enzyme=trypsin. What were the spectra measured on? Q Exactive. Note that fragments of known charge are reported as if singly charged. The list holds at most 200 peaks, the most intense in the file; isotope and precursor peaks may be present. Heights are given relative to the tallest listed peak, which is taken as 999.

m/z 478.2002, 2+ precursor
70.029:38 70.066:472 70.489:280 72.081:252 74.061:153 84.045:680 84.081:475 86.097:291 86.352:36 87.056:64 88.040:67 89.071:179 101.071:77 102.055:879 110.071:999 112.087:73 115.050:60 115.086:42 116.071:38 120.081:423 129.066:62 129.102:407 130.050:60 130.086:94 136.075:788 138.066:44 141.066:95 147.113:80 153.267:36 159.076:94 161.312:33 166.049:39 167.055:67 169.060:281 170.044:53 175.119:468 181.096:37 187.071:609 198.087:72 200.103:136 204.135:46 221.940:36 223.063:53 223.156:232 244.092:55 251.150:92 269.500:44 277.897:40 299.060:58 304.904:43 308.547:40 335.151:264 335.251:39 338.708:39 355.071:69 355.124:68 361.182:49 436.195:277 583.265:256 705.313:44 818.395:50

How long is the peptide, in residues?
It has 8 residues.

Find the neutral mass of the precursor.
In daltons, 954.386, from (m/z − 1.00728) × 2.

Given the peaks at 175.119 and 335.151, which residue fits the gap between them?
The gap comes to 160.032. The residue that fits is cysteine (C) with carbamidomethylation, residue mass 160.031.

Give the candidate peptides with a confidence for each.
EGGEFTC[Carbamidomethyl]R
Confidence: near certain, 99%
Not ruled out: none

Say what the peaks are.
T immonium = 74.061, E-H2O immonium = 84.045, a1 = 102.055, R-NH3 immonium = 112.087, F immonium = 120.081, a2 = 159.076, b2-H2O = 169.060, y1 = 175.119, b2 = 187.071, b3 = 244.092, y2 = 335.151, b4-H2O = 355.124, y3 = 436.195, y4 = 583.265